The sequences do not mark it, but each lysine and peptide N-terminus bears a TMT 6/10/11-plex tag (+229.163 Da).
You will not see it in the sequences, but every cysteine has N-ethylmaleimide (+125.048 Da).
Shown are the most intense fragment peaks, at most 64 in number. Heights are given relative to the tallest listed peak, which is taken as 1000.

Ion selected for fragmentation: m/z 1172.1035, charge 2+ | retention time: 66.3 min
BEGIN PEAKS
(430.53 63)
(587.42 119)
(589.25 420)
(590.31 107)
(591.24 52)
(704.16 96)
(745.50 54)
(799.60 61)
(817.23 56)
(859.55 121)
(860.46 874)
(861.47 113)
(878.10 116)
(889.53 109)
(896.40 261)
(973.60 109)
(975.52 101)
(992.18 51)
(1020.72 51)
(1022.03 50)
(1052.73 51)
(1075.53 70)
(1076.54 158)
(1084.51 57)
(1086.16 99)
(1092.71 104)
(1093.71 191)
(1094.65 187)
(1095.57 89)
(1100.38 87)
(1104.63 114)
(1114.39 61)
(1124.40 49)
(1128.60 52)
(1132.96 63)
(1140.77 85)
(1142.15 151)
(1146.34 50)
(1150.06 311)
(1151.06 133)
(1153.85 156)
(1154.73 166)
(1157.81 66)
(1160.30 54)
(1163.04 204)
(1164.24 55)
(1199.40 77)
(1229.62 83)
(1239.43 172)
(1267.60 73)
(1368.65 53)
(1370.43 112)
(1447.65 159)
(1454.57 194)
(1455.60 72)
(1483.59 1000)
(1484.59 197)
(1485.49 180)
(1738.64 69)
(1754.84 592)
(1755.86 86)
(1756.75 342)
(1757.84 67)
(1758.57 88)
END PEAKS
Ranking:
1. KGTDIMYTGTLDCWR, 99%
Calculated monoisotopic mass: 2342.1805 Da | Backbone bonds with an ion: 11 of 14 | From protein: ADP/ATP translocase 2 (Slc25a5, P51881) | Residues: 245-259 | Protein's organism: Mus musculus | Neutral mass: 2342.192 Da
Matched peaks: 587.42 (b1), 589.25 (y3), 590.31 (y3 iso1), 704.16 (y4), 745.50 (b3), 817.23 (y5), 860.46 (b4), 861.47 (b4 iso1), 878.10 (b12^2), 973.60 (b5), 975.52 (y7), 992.18 (b13^2), 1076.54 (y8 or a6), 1104.63 (b6), 1163.04 (p-H2O^2), 1239.43 (y9), 1267.60 (b7), 1368.65 (b8), 1370.43 (y10), 1483.59 (y11), 1484.59 (y11 iso1), 1738.64 (y14-H2O), 1754.84 (b12), 1755.86 (b12 iso1), 1756.75 (y14), 1757.84 (y14 iso1)

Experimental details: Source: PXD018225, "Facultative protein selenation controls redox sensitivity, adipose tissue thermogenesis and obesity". The sample analysed here came from Mus musculus. The digestion used trypsin. Measured on LTQ Orbitrap Velos (CID). Fragment tolerance: 0.5 m/z.